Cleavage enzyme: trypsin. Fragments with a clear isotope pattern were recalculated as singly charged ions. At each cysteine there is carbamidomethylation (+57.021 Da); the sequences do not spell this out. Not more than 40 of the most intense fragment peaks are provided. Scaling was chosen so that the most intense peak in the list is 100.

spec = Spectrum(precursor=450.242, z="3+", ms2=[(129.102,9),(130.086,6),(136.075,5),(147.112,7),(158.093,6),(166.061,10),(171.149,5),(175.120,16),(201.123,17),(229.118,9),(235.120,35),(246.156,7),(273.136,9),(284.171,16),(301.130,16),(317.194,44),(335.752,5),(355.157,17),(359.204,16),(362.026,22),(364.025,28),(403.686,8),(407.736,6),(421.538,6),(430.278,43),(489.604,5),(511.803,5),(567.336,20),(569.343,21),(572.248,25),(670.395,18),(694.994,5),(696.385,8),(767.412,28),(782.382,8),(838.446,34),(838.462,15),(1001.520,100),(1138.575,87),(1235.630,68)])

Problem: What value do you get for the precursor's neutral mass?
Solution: First m/z − 1.00728, then × 3: 1347.704 Da.

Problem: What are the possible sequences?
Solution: IPHYAAEHIAAR (prob. 0.99)

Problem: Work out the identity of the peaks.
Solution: 175.120 y1, 246.156 y2, 317.194 y3, 430.278 y4, 567.336 y5, 284.171 y5²⁺, 696.385 y6, 767.412 y7, 838.446 y8, 1001.520 y9, 1138.575 y10, 1235.630 y11, 782.382 b7, 158.093 y1-NH3, 235.120 int. PH, 273.136 int. HY-CO, 301.130 int. HY, 136.075 Imm-Y

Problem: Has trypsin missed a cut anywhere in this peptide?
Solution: No site was missed.